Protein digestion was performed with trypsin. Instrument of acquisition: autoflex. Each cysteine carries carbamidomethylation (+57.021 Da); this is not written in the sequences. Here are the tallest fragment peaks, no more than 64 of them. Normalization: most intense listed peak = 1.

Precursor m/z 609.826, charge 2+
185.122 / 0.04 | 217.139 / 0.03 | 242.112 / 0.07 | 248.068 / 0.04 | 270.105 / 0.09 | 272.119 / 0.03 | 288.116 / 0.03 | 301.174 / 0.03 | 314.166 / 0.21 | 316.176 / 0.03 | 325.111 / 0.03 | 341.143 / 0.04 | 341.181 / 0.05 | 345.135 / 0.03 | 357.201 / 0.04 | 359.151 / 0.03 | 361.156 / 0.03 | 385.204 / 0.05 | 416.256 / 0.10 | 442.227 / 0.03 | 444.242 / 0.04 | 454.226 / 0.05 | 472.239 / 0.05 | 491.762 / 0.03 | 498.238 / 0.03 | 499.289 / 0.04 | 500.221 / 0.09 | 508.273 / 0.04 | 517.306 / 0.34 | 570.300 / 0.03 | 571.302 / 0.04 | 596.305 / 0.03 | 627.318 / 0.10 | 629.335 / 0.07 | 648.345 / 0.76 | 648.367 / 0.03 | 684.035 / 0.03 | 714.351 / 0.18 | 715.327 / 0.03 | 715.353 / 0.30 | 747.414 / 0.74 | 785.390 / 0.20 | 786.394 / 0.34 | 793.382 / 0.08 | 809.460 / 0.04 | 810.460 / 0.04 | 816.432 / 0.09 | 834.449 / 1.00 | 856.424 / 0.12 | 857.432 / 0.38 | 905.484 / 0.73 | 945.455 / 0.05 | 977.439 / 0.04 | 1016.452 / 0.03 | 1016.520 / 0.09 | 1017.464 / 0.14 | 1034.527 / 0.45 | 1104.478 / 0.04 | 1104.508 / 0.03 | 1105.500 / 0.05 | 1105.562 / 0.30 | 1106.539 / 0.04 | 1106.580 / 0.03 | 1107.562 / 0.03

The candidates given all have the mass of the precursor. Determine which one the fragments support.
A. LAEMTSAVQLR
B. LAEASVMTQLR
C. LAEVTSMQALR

Option B, LAEASVMTQLR. Matched b and y ions by option: 5 for A, 12 for B and 4 for C.

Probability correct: 0.99
Matched peaks: 270.105 [int. EAS-H2O], 288.116 [int. EAS], 314.166 [b(3)], 359.151 [int. AEAS], 385.204 [b(4)], 416.256 [y(3)], 444.242 [y(8)-H2O²⁺], 454.226 [b(5)-H2O], 472.239 [b(5)], 499.289 [y(4)-H2O], 517.306 [y(4)], 571.302 [b(6)], 648.345 [y(5)], 747.414 [y(6)], 785.390 [b(8)-H2O], 816.432 [y(7)-H2O], 834.449 [y(7)], 905.484 [y(8)], 1016.520 [y(9)-H2O], 1034.527 [y(9)], 1105.562 [y(10)]